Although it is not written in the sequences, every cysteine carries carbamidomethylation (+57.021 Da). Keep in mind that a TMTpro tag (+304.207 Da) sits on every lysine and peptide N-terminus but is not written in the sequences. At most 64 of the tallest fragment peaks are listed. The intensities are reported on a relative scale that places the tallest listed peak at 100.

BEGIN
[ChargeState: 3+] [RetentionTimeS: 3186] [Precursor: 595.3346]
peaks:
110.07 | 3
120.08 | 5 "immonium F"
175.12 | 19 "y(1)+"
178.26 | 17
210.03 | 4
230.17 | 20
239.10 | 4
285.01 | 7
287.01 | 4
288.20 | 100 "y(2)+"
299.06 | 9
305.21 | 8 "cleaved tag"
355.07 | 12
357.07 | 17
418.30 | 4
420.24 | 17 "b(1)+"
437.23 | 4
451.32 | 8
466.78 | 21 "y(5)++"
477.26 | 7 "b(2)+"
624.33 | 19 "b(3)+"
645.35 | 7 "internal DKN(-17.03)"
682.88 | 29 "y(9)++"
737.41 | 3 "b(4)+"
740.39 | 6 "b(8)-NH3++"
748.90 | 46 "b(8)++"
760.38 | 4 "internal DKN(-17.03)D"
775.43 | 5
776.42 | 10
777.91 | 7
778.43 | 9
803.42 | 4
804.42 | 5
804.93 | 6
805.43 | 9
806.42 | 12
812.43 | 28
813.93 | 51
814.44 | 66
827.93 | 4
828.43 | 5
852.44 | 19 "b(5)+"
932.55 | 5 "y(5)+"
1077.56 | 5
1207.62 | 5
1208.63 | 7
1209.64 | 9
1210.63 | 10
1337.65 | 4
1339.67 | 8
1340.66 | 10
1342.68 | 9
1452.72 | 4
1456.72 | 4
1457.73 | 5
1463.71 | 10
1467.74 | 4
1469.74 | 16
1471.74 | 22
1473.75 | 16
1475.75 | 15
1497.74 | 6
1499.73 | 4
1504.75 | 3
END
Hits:
- DGFIDKN(-17.03)DLR (0.75)

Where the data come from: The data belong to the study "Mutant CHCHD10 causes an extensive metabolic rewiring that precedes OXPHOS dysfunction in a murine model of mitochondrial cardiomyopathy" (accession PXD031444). Species: Mus musculus. Conditions of this sample: material: heart. The enzyme used for digestion was trypsin. Tandem mass spectra were obtained on Orbitrap Fusion Lumos by means of HCD fragmentation.